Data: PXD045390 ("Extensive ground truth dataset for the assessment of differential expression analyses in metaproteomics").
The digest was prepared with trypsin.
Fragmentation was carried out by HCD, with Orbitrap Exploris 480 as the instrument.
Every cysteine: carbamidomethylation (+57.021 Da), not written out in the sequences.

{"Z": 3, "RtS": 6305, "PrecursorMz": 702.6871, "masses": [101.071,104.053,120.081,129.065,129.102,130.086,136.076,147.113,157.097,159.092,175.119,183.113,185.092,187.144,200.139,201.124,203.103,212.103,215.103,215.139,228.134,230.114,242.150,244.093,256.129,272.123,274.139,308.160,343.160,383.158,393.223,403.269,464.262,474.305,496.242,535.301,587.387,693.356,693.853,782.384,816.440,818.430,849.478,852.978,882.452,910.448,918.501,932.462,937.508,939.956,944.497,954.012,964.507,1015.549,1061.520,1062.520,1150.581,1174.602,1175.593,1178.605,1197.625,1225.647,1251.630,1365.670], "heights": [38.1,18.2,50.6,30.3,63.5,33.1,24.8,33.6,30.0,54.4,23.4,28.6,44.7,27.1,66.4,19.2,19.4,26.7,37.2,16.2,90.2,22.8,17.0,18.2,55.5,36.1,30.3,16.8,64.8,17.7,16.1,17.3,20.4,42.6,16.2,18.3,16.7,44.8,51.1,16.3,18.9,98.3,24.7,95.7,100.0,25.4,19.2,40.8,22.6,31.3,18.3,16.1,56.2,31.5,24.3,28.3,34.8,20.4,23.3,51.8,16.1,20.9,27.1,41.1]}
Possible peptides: {"AGVDPSTINTWDDFIAAGKK": "99%"}
Precursor error: -1.6 ppm
Matched intensity: 43%
Precursor neutral mass: 2105.039 Da
Peak labels: [(147.11, "y1"), (403.27, "y4"), (474.31, "y5"), (587.39, "y6"), (849.48, "y8"), (964.51, "y9"), (1150.58, "y10"), (1251.63, "y11"), (1365.67, "y12"), (882.45, "y16^2"), (939.96, "y17^2"), (129.07, "b2"), (228.13, "b3"), (343.16, "b4"), (129.10, "y1-H2O"), (130.09, "y1-NH3"), (101.07, "a2"), (200.14, "a3"), (272.12, "internal GVD"), (120.08, "imm F"), (159.09, "imm W")]